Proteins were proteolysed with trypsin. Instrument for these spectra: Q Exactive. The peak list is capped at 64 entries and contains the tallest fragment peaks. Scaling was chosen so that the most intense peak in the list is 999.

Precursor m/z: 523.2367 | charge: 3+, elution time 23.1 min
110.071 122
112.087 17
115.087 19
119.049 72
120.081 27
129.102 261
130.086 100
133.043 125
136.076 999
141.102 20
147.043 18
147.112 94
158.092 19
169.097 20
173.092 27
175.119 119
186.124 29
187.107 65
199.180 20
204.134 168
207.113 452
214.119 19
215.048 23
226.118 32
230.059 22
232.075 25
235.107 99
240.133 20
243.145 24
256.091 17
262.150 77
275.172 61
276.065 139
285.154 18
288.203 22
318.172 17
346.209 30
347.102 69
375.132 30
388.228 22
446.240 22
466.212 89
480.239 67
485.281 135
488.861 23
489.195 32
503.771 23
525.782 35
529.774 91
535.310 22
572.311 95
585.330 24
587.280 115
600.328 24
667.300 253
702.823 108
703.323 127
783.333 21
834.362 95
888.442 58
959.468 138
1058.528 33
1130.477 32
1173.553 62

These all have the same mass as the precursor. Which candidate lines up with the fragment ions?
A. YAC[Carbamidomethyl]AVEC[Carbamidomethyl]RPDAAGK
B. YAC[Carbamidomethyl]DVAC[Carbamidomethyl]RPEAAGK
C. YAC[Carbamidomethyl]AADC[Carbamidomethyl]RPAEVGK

Chosen: B (YAC[Carbamidomethyl]DVAC[Carbamidomethyl]RPEAAGK).

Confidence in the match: 99%
Matched peaks: 136.076 -> immonium Y, 207.113 -> a2, 129.102 -> y1-H2O, 667.300 -> y12++, 204.134 -> y2, 276.065 -> internal-C[Carbamidomethyl]D, 959.468 -> y9, 703.323 -> y13++ isotope, 133.043 -> immonium C(cam), 587.280 -> y11++, 702.823 -> y13++, 130.086 -> y1-NH3, 235.107 -> b2, 572.311 -> y6, 147.112 -> y1, 529.774 -> y10++, 347.102 -> internal-AC[Carbamidomethyl]D, 480.239 -> y9++, 187.107 -> y2-NH3, 1173.553 -> y11, 275.172 -> y3, 888.442 -> y8, 1058.528 -> y10, 346.209 -> y4, 375.132 -> internal-C[Carbamidomethyl]DV, 186.124 -> y2-H2O, 232.075 -> internal-AC[Carbamidomethyl], 112.087 -> immonium R-NH3